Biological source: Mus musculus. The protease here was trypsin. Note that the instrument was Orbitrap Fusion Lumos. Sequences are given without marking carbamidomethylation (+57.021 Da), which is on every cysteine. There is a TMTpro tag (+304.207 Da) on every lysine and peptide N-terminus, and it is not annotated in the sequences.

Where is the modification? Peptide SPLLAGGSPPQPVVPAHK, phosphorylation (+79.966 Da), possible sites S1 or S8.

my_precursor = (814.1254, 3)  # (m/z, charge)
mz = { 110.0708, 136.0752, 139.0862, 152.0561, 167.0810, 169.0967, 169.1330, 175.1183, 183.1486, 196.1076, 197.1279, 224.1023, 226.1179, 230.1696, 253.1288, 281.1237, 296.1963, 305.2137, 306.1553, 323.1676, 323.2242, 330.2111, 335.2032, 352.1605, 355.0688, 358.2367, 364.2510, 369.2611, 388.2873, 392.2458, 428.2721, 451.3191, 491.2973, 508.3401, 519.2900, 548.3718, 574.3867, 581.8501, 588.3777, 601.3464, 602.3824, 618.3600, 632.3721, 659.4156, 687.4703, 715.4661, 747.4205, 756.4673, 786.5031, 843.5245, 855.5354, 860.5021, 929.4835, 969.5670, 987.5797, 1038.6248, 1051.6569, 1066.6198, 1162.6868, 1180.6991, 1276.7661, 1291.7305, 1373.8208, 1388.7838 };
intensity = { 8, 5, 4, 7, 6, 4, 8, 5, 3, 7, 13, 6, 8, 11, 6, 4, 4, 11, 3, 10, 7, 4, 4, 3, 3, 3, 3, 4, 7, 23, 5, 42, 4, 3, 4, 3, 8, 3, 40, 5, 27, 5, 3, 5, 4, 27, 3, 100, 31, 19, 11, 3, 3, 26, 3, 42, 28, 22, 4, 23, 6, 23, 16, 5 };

Fits S8, not S1: b3+ at 602.3824, b4+ at 715.4661 and b5+ at 786.5031. Assigned site S8: SPLLAGGS(ph)PPQPVVPAHK.

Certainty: 99%
Annotation: 110.0708 [imm(H)], 169.0967 [internal PA], 169.1330 [internal PV-CO], 197.1279 [internal PV], 226.1179 [internal PQ], 296.1963 [internal PVV], 305.2137 [intact tag], 306.1553 [internal PAH], 330.2111 [y3++], 364.2510 [a1+], 392.2458 [b1+], 428.2721 [y5++], 451.3191 [y1+], 519.2900 [internal PPQPV], 574.3867 [a3+], 581.8501 [y8-NH3++], 588.3777 [y2+], 601.3464 [internal PVVPAH], 602.3824 [b3+], 618.3600 [internal PPQPVV], 659.4156 [y3+], 687.4703 [a4+], 715.4661 [b4+], 756.4673 [y4+], 786.5031 [b5+], 843.5245 [b6+], 855.5354 [y5+], 969.5670 [b8-H3PO4+], 1051.6569 [y7+], 1066.6198 [b9-H3PO4+], 1162.6868 [y8-NH3+], 1276.7661 [y9+], 1291.7305 [b11-H3PO4+], 1373.8208 [y10+], 1388.7838 [b12-H3PO4+]